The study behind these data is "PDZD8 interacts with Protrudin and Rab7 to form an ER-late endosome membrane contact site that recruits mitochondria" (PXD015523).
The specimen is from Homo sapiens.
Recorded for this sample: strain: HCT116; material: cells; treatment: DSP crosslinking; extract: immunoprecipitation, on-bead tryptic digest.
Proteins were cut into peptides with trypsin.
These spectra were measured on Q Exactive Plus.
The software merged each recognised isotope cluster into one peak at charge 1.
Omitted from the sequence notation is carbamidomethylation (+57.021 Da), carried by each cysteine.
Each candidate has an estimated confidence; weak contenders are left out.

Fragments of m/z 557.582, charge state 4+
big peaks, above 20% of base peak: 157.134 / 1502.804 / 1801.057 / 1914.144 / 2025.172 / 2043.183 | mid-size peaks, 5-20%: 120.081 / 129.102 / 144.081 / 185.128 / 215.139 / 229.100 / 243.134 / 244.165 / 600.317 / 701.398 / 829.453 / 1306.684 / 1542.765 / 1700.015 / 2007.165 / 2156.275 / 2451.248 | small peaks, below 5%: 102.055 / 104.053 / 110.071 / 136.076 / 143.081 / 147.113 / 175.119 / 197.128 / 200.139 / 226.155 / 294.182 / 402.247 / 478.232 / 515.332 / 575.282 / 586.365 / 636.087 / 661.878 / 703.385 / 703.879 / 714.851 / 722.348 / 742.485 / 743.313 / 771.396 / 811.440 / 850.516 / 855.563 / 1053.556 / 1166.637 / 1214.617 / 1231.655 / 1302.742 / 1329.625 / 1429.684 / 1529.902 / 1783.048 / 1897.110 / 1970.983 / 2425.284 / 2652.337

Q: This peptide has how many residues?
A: Residue count: 20.

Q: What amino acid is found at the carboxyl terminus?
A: Lysine (K).

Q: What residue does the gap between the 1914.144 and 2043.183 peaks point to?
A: Observed 129.039, residue mass 129.043, matched to glutamate (E).

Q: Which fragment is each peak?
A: y1 (147.113), y2 (244.165), y6 (742.485), y7 (855.563), y11 (1302.742), y13 (1529.902), y15 (1700.015), y15^2 (850.516), y16 (1801.057), y17 (1914.144), y18 (2043.183), y19 (2156.275), b2 (185.128), y1-H2O (129.102), y2-H2O (226.155), y16-H2O (1783.048), y17-NH3 (1897.110), y18-H2O (2025.172), a2 (157.134), int LT-H2O (197.128), int LT (215.139), int LE (243.134), E immonium (102.055), F immonium (120.081)

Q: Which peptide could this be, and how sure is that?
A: ALELTGLKVFGNEIKLEKPK, probability 99%

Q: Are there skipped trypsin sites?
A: The sequence shows 2: after K8 and K15.